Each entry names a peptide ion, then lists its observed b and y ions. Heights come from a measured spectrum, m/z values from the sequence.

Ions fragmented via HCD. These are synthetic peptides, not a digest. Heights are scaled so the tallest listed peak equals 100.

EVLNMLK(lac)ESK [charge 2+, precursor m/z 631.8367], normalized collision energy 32
147.113; 34 (y1) / 229.118; 100 (b2) / 234.145; 32 (y2) / 342.202; 18 (b3) / 363.187; 33 (y3) /
456.245; 5 (b4) / 515.268; 5 (b8(2+)) / 517.781; 3 (y8(2+)) / 563.304; 70 (y4) / 567.315; 5 (y9(2+)) /
587.286; 11 (b5) / 676.388; 83 (y5) / 700.370; 1 (b6) / 807.428; 58 (y6) / 900.486; 1 (b7) /
921.471; 72 (y7) / 1034.555; 54 (y8) / 1116.561; 3 (b9)

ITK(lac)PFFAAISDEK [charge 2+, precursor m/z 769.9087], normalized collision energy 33
147.113; 15 (y1) / 215.139; 8 (b2) / 276.155; 10 (y2) / 415.255; 4 (b3) / 478.214; 16 (y4) /
591.298; 10 (y5) / 662.336; 14 (y6) / 662.843; 11 (y11(2+)) / 733.373; 15 (y7) / 880.441; 20 (y8) /
1027.510; 11 (y9) / 1124.562; 100 (y10) / 1324.678; 5 (y11)

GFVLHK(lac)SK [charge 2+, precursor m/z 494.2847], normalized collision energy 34
147.113; 22 (y1) / 205.097; 89 (b2) / 234.145; 11 (y2) / 286.164; 32 (y4(2+)) / 304.166; 42 (b3) /
342.706; 31 (y5(2+)) / 392.240; 21 (y6(2+)) / 417.250; 4 (b4) / 434.261; 76 (y3) / 465.774; 7 (y7(2+)) /
554.309; 8 (b5) / 571.320; 100 (y4) / 684.404; 93 (y5) / 754.425; 5 (b6) / 783.472; 44 (y6) /
841.457; 2 (b7)

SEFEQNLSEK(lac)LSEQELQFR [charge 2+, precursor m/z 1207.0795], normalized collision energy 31
175.119; 100 (y1) / 217.082; 82 (b2) / 322.187; 60 (y2) / 364.150; 12 (b3) / 450.246; 29 (y3) /
493.193; 22 (b4) / 563.330; 98 (y4) / 689.330; 14 (b11(2+)) / 692.373; 3 (y5) / 735.294; 25 (b6) /
820.431; 23 (y6) / 848.378; 66 (b7) / 949.474; 30 (y7) / 1036.506; 92 (y8) / 1149.590; 6 (y9) /
1349.706; 24 (y10) / 1478.749; 33 (y11) / 1565.781; 67 (y12) / 1678.865; 21 (y13) / 1721.786; 23 (b14)